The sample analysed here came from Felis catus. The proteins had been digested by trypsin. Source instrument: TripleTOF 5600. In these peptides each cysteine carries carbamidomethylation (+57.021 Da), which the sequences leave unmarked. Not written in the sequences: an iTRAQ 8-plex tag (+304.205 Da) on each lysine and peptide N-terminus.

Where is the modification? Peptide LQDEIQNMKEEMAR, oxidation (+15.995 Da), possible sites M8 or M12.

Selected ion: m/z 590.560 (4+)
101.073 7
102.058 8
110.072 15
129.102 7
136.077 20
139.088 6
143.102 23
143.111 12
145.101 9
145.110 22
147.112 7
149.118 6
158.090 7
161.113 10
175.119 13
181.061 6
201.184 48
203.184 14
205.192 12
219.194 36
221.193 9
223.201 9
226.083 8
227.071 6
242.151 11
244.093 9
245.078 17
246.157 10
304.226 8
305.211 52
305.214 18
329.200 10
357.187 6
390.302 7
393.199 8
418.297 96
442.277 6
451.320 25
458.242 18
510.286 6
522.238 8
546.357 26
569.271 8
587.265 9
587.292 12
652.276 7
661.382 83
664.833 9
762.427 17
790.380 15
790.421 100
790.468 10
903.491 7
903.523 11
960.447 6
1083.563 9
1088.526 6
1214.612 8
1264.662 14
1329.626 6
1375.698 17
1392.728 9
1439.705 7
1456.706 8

The signal assigned to y3 at 393.199, y4 at 522.238 and y6 at 1083.563 is compatible with M12 and not with M8. It sits on M12: LQDEIQNMKEEM(+15.99)AR.

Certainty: very strong
Ion assignments:
m/z 158.090: y1-NH3
m/z 175.119: y1
m/z 246.157: y2
m/z 305.214: cleaved tag
m/z 390.302: a1
m/z 393.199: y3
m/z 418.297: b1
m/z 522.238: y4
m/z 546.357: b2
m/z 661.382: b3
m/z 664.833: y8^2
m/z 762.427: a4
m/z 790.421: b4
m/z 903.523: b5
m/z 1083.563: y6
m/z 1214.612: y7
m/z 1264.662: y8-CH4SO
m/z 1392.728: y9-CH4SO
m/z 1439.705: y9-NH3
m/z 1456.706: y9